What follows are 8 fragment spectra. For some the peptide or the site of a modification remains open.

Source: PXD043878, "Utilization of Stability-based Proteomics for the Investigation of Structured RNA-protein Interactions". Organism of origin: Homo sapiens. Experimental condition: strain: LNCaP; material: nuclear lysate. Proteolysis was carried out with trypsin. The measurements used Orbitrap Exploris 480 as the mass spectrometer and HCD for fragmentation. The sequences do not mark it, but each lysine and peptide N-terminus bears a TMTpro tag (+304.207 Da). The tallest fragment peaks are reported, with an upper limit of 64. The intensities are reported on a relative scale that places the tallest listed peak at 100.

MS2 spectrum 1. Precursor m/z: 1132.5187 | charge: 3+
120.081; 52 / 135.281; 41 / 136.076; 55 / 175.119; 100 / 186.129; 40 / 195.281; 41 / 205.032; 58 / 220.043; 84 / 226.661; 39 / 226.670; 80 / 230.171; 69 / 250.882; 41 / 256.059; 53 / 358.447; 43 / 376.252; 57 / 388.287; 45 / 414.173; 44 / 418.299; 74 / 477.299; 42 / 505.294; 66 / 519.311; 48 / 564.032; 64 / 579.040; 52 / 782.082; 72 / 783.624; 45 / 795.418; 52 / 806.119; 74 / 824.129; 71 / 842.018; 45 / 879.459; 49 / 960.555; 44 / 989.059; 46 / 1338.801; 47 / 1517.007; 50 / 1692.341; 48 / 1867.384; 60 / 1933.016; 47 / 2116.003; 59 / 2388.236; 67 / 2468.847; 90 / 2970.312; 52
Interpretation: no confident match

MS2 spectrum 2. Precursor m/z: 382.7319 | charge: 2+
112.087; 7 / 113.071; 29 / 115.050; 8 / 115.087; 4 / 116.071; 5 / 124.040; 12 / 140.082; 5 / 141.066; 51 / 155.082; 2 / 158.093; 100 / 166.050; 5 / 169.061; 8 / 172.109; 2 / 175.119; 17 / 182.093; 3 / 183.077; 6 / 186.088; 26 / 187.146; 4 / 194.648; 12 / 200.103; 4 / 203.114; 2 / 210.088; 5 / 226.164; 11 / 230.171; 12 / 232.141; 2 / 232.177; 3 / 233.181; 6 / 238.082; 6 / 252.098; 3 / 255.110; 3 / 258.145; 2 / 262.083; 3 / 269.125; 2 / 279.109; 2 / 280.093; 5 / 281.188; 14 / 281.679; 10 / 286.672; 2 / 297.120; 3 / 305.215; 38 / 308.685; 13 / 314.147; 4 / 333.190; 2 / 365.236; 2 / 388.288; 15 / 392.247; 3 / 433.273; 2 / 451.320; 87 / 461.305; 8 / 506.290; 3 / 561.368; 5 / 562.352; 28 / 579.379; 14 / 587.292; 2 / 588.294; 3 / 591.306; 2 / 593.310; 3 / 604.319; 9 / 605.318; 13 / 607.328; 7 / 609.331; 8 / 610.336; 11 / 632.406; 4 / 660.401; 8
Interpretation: none found

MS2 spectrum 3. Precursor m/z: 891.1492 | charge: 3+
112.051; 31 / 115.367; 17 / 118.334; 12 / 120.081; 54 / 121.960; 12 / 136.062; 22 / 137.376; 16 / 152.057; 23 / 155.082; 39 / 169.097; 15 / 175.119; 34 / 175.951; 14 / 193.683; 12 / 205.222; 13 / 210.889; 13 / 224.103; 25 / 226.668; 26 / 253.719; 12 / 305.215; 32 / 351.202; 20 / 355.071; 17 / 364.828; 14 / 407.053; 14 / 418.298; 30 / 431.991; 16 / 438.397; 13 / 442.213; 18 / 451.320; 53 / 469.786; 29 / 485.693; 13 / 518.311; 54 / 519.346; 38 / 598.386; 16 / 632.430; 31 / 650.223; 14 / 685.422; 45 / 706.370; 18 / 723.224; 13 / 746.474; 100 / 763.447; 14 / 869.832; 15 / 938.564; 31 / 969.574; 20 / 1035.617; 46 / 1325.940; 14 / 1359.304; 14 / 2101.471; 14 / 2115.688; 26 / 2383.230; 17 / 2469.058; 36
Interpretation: unidentified

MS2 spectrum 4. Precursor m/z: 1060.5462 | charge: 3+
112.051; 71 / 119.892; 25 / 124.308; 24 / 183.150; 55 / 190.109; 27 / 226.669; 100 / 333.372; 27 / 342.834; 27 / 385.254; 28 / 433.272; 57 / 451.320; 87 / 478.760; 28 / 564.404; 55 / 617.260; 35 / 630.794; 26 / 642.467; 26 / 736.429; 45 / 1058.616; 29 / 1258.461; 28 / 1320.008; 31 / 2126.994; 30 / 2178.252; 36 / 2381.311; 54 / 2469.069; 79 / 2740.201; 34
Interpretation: no confident match

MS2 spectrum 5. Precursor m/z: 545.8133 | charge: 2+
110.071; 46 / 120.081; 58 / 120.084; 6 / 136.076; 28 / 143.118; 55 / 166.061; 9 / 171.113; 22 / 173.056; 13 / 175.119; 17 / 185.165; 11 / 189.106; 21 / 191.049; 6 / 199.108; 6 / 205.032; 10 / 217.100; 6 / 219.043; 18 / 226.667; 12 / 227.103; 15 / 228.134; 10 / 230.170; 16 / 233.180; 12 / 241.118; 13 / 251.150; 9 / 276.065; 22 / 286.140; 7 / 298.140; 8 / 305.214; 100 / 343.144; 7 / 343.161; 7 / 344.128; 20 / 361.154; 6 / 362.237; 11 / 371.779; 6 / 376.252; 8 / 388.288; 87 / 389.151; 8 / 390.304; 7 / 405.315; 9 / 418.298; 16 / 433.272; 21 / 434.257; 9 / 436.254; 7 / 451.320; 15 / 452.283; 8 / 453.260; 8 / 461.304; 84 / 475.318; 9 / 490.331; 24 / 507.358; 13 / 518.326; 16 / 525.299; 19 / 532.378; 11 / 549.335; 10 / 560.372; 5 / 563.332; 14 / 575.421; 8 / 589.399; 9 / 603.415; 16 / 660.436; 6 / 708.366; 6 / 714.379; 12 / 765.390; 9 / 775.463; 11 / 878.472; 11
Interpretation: no confident match

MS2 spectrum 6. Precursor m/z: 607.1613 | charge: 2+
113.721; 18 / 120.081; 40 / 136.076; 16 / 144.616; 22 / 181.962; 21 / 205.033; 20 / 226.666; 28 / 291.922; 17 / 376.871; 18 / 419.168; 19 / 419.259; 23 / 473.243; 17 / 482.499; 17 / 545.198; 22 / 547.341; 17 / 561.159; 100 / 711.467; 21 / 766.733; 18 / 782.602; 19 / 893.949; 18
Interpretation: no reliable match

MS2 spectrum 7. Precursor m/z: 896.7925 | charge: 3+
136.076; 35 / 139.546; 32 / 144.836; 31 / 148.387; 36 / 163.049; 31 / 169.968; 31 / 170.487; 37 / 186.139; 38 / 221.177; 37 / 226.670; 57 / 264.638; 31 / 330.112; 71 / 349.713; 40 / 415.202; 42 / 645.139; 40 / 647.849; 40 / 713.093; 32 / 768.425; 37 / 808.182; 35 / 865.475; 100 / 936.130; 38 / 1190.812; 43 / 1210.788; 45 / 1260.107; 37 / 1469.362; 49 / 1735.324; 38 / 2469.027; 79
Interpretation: unknown

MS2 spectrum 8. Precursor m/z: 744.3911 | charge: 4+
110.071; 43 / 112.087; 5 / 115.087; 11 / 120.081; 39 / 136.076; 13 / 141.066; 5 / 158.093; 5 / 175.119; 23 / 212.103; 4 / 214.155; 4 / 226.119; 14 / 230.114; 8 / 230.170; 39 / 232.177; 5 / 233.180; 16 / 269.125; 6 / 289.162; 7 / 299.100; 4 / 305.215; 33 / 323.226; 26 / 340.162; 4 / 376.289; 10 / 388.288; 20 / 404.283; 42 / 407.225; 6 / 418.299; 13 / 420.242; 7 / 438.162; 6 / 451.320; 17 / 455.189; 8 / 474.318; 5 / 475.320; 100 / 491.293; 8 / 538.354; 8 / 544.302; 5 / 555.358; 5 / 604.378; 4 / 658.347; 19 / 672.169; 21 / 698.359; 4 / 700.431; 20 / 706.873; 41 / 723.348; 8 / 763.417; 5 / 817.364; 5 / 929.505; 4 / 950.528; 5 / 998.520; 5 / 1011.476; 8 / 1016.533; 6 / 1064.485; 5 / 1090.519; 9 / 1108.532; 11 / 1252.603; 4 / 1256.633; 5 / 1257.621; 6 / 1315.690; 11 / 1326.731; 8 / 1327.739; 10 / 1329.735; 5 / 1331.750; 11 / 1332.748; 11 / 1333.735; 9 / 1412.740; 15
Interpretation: unknown